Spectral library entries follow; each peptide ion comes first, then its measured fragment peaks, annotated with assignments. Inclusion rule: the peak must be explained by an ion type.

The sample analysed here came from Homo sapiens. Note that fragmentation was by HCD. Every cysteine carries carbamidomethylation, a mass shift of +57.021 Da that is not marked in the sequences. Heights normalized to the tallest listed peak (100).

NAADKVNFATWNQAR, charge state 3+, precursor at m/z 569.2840
101.071 6 imm(Q)
120.081 50 imm(F)
158.092 67 a2
159.091 44 imm(W)
175.119 21 y1
186.087 35 b2
246.156 5 y2
257.122 5 b3
329.156 5 y5-NH3++
374.214 16 y3
430.717 5 b8++
471.227 6 y4-NH3
488.256 63 y4
657.311 5 y5-NH3
674.335 69 y5
695.347 6 b7-H2O
713.354 17 b7
760.886 9 y13++
775.382 100 y6
828.403 10 y7-H2O
846.420 35 y7
860.430 7 b8
993.478 11 y8
1089.515 5 y9-H2O
1090.510 6 y9-NH3
1107.525 33 y9
1206.591 11 y10
Confidence in the match: secure, 99%

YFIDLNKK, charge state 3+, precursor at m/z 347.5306
120.081 60 imm(F)
129.102 18 y1-H2O
130.086 4 y1-NH3
136.076 100 imm(Y)
147.113 5 y1
201.123 12 int. ID-CO
228.134 2 int. LN
229.118 9 int. ID
233.165 42 int. FI-CO
243.145 12 int. NK
251.671 3 y4++
257.196 3 y2-H2O
261.159 6 int. FI
275.208 7 y2
283.144 28 a2
309.184 1 y5++
311.138 6 b2
343.161 4 int. DLN
356.229 2 int. LNK
365.725 3 y6++
372.223 5 y3-NH3
376.187 3 int. FID
389.250 11 y3
439.260 2 y7++
471.256 2 int. DLNK
485.309 2 y4-NH3
502.334 16 y4
599.354 3 y5-H2O
600.339 7 y5-NH3
617.361 42 y5
730.447 5 y6
Confidence in the match: secure, 99%

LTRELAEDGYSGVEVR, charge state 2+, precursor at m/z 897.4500
102.055 14 imm(E)
175.120 12 y1
201.089 41 int. AE
215.139 64 b2
225.123 17 int. EL-H2O
243.135 25 int. EL
274.188 19 y2
314.172 28 int. ELA
559.318 26 y5
646.354 100 y6
809.414 15 y7
866.435 72 y8
981.471 83 y9
1110.511 49 y10
1181.537 54 y11
Confidence in the match: probable, 90%